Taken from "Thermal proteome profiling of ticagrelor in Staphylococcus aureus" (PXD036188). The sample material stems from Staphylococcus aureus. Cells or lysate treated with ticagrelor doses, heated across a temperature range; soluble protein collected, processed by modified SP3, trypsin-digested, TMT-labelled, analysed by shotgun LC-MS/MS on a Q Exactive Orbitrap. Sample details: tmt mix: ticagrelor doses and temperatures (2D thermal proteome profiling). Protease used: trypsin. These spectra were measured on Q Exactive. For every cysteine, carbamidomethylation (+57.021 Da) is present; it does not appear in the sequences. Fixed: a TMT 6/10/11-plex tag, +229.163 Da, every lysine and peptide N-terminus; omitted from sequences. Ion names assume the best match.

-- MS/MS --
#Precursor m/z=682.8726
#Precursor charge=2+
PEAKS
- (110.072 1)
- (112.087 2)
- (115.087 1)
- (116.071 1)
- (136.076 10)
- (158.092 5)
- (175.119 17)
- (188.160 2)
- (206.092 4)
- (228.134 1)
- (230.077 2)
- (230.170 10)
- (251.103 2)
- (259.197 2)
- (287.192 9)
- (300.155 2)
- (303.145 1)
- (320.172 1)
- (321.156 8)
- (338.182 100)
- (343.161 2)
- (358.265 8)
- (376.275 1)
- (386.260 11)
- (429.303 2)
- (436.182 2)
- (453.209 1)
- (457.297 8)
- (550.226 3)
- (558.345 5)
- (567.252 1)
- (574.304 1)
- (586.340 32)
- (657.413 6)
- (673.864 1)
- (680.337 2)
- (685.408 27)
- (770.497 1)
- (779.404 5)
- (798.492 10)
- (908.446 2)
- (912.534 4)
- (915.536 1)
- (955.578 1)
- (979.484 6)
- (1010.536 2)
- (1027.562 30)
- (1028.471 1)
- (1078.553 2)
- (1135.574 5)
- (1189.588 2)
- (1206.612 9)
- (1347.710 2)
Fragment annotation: 175.119 [y1 +R], 338.182 [y2 +Y], 453.209 [y3 +D], 567.252 [y4 +N], 680.337 [y5 +I], 779.404 [y6 +V], 908.446 [y7 +E], 979.484 [y8 +A], 1078.553 [y9 +V], 287.192 [b1 +G], 386.260 [b2 +V], 457.297 [b3 +A], 586.340 [b4 +E], 685.408 [b5 +V], 798.492 [b6 +I], 912.534 [b7 +N], 1027.562 [b8 +D], 158.092 [y1-NH3], 320.172 [y2-H2O], 321.156 [y2-NH3], 436.182 [y3-NH3], 550.226 [y4-NH3], 1010.536 [b8-NH3], 259.197 [a1], 358.265 [a2], 429.303 [a3], 558.345 [a4], 657.413 [a5], 770.497 [a6], 673.864 [parent-H2O(2+)], 228.134 [internal-IN], 230.077 [internal-ND], 300.155 [internal-VAE], 343.161 [internal-IND], 112.087 [immonium R-NH3], 136.076 [immonium Y], 230.170 [intact tag]
Peptide call: GVAEVINDYR - 99%
Calculated monoisotopic mass: 1363.7299 Da; Precursor error: +0.6 ppm; Precursor neutral mass: 1363.731 Da